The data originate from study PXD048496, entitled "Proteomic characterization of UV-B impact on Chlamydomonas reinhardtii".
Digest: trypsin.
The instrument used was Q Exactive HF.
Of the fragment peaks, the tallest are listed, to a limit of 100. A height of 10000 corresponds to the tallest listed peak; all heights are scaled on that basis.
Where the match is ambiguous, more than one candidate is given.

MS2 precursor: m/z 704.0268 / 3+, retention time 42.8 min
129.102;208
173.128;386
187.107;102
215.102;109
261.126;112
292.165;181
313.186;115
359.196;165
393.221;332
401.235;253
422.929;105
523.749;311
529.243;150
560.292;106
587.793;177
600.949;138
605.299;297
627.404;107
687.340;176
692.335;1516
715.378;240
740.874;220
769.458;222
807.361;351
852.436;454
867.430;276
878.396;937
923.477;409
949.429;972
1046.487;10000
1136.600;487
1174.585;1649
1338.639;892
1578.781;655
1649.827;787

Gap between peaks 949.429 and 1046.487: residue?
It works out to 97.058, which fits proline (P) (residue mass 97.053).

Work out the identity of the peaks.
393.22 y3 +FAR, 605.30 y5 +PD, 692.34 y6 +S, 807.36 y7 +D, 878.40 y8 +A, 949.43 y9 +A, 1046.49 y10 +P, 523.75 y10^2, 1174.59 y11 +K, 587.79 y11^2, 1578.78 y15, 1649.83 y16 +A, 173.13 a2, 261.13 int(LM(+15.99)), 292.17 int(YK), 313.19 int(AAGL)

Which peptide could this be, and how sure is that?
{"TVLM(+15.99)AAGLYKPAADSPDFAR": "confident, 99%"}